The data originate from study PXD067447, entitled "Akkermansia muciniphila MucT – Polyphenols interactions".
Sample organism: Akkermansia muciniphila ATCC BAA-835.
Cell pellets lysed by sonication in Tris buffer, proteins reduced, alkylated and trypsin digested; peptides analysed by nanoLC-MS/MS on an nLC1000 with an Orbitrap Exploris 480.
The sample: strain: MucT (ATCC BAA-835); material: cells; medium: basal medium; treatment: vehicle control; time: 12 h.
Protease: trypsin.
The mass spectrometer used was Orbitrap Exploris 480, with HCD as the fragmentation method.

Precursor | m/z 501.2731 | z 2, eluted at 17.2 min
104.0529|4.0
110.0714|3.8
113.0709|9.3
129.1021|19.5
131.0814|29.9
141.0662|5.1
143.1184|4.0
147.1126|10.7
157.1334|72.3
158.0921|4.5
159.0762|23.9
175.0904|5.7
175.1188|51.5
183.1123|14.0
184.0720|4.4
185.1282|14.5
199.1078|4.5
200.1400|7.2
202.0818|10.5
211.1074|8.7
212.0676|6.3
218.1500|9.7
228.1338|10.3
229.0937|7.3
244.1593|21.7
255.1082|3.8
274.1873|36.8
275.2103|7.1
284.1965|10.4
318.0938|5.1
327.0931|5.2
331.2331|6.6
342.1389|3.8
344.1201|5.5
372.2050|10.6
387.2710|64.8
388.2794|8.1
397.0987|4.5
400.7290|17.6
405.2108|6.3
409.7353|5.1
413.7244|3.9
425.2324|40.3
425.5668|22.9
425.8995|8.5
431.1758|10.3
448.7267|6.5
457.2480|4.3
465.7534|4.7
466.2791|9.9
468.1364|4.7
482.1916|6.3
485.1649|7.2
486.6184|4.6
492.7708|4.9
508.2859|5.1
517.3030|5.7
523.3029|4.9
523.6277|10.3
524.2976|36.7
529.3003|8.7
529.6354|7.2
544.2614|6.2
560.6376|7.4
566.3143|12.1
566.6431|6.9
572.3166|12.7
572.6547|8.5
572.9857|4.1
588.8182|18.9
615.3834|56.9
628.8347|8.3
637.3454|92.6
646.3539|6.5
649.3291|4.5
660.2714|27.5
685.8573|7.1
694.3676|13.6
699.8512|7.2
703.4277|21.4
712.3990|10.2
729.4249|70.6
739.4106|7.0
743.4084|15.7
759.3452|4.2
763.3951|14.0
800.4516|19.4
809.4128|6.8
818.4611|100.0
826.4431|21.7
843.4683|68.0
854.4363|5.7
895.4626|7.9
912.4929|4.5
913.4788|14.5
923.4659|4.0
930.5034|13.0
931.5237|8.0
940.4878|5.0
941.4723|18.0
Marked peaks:
mz,ion
175.1188,y1
274.1873,y2
387.2710,y3
615.3834,y5
729.4249,y6
843.4683,y7
930.5034,y8
465.7534,y8(2+)
159.0762,b2
158.0921,y1-NH3
712.3990,y6-NH3
826.4431,y7-NH3
413.7244,y7-NH3(2+)
912.4929,y8-H2O
913.4788,y8-NH3
141.0662,b2-H2O
255.1082,b3-H2O
485.1649,b5-NH3
809.4128,b8-H2O
131.0814,a2
344.1201,int NND
Top candidate: ASNNDLLVR
Reliability: confident
PTMs: none | Formula: C41H72N14O15 | Theoretical neutral mass: 1000.5302 Da | Matched intensity: 33% | Bonds covered: 7 of 8 | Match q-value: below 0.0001 | Source protein: Thioesterase superfamily protein (Amuc_0568, B2UPC8) | Residues: 103-111 | Measured neutral mass: 1000.532 Da | Residues the ladder does not order: D5-L6
Likely also present: RSWDDVPEDVKR, 3+, precursor 501.25. Ions: y5 646.3539, b5 660.2714, y6 743.4084, b6 759.3452